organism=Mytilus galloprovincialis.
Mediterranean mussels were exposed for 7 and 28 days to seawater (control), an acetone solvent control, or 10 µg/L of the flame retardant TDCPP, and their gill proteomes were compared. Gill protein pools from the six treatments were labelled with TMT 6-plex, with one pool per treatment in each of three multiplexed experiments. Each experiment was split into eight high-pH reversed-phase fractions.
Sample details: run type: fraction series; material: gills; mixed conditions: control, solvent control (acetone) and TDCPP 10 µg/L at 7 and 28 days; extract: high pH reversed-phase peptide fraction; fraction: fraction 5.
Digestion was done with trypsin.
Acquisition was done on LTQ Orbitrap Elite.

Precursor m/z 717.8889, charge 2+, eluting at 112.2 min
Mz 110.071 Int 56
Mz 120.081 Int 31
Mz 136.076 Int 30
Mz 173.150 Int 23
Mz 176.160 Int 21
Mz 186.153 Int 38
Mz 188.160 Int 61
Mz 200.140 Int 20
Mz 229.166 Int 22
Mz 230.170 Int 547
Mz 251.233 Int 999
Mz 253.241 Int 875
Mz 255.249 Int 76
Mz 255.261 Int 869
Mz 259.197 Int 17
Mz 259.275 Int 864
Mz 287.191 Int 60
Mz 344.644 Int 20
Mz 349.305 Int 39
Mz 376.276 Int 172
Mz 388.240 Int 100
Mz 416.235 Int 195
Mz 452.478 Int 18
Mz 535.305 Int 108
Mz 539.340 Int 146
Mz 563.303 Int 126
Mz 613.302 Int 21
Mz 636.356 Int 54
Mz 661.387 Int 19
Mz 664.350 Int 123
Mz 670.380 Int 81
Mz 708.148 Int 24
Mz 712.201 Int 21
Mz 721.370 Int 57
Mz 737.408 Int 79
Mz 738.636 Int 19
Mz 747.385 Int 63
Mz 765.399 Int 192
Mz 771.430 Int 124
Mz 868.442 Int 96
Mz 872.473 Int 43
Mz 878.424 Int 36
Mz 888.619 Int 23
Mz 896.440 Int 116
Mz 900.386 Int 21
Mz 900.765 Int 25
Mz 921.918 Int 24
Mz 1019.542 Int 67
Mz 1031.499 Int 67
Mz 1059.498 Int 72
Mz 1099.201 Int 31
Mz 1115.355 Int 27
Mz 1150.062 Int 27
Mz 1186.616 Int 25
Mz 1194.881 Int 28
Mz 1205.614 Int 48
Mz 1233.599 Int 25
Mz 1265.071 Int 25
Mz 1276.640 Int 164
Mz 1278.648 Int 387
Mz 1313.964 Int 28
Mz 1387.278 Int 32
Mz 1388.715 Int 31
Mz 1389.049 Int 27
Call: (tmt)-GEFTTMYK(tmt) 99%
PTMs: a TMT 6/10/11-plex tag on the N-terminus and a TMT 6/10/11-plex tag on K8
Molecular formula: C60[13C]8H105N11[15N]2O18S
Monoisotopic mass: 1433.7630 Da
Explained intensity: 34%
Precursor neutral mass: 1433.763 Da
Order not fixed by the main ion series: none
Assignments: Imm-F 120.08; Imm-Y 136.08; whole tag 230.17; a1 259.20; b1 287.19; y1 376.28; a2 388.24; b2 416.24; a3 535.31; y2 539.34; b3 563.30; a4 636.36; b4 664.35; y3 670.38; a5 737.41; b5-H2O 747.39; b5 765.40; y4 771.43; a6 868.44; y5 872.47; b6-H2O 878.42; b6 896.44; y6 1019.54; b7 1059.50